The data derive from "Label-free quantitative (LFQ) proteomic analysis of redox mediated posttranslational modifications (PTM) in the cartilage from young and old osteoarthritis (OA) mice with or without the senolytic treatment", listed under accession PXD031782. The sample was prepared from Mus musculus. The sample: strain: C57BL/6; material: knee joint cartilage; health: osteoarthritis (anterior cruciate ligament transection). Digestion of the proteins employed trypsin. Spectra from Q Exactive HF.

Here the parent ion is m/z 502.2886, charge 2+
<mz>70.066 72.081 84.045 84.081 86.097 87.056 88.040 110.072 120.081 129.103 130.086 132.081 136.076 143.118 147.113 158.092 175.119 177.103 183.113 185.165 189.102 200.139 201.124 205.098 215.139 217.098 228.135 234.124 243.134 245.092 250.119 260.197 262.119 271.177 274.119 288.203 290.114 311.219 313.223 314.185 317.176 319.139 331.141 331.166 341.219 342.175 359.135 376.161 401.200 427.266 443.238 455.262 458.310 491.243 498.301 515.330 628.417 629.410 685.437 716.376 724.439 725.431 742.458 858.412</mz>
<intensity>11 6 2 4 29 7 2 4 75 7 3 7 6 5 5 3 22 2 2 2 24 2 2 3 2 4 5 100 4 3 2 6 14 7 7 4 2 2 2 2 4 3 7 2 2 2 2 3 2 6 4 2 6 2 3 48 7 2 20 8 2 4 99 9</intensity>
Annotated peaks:
- a(2), 234.124
- y(8), 742.458
- Imm-F, 120.081
- y(5), 515.330
- Imm-L/I, 86.097
- y(1), 175.119
- y(7), 685.437
- b(2), 262.119
- b(8), 716.376
- y(2)-NH3, 271.177
- y(6), 628.417
- a(1), 87.056
- y(4), 458.310
- int(GGI), 228.135
- y(8)-NH3, 725.431
- y(2), 288.203
- b(4), 376.161
- b(3), 319.139
- y(1)-NH3, 158.092
- int(FG), 205.098
- y(5)-NH3, 498.301
- int(IGGI), 341.219
- int(FG-CO), 177.103
Rank 1: [Carbamidomethyl]-GFGGIGGILR
Posterior probability: 0.60
Other candidates: something else 0.40